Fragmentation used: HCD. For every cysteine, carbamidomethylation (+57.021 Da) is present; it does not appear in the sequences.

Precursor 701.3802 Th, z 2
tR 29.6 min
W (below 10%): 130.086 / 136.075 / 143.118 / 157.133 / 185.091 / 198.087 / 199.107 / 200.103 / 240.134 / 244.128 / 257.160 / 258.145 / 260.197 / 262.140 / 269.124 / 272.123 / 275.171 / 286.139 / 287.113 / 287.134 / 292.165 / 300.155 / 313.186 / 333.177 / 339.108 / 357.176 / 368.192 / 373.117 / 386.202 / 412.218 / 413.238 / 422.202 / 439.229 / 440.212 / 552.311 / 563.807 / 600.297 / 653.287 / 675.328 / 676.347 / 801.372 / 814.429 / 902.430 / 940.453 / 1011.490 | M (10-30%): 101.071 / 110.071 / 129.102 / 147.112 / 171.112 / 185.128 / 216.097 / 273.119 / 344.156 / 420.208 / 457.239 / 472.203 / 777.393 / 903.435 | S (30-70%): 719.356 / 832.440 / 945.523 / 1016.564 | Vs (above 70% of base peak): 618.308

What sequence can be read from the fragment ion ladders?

The neutral mass calculated from the precursor m/z 701.3802 and charge 2+ is 1400.746 Da.

Start at 19.018 (water plus a proton) and follow the y series from the C-terminus:
y1 147.112: +128.094 = K
y2 262.140: +115.028 = D
y3 333.177: +71.037 = A
y4 420.208: +87.031 = S
y6 618.308: +198.100 = a mass that would fit P + T
y7 719.356: +101.048 = T
y8 832.440: +113.084 = L/I
y9 945.523: +113.083 = L/I
y10 1016.564: +71.041 = A
Delta (MH+ - last y): 385.19 = residues not identified by this step

Stepping through the b ions from the N-terminus, beginning from a proton (1.007):
b2 171.112: +170.105 = a mass that would fit A + V, or G + L/I
b3 258.145: +87.033 = S
b4 386.202: +128.057 = Q
b5 457.239: +71.037 = A

Putting the steps together: [170.105 Da]SQALLT[198.100 Da]SADK. This is not a full sequence. L = Leu or Ile.

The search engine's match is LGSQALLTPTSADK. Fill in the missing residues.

170.105 = LG (calculated 170.106)
198.100 = PT (calculated 198.100)
The peptide's calculated mass is 1400.751 Da.

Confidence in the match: confident, 99%
Peak labels:
  101.071 imm(Q)
  129.102 y1-H2O
  130.086 y1-NH3
  143.118 a2
  147.112 y1
  157.133 internal-AL-CO
  171.112 b2
  185.128 internal-AL
  198.087 internal-SQ-H2O
  199.107 internal-TP
  200.103 internal-QA
  216.097 internal-SQ
  240.134 b3-H2O
  244.128 y2-H2O
  258.145 b3
  262.140 y2
  269.124 internal-SQA-H2O
  273.119 internal-GSQ
  286.139 internal-PTS
  287.134 internal-SQA
  300.155 internal-TPT
  313.186 internal-QAL
  333.177 y3
  344.156 internal-GSQA
  357.176 internal-PTSA
  368.192 b4-H2O
  386.202 b4
  413.238 internal-LTPT
  420.208 y4
  439.229 b5-H2O
  440.212 b5-NH3
  457.239 b5
  472.203 internal-PTSAD
  552.311 b6-H2O
  563.807 y11-H2O(2+)
  600.297 y6-H2O
  618.308 y6
  719.356 y7
  814.429 y8-H2O
  832.440 y8
  945.523 y9
  1016.564 y10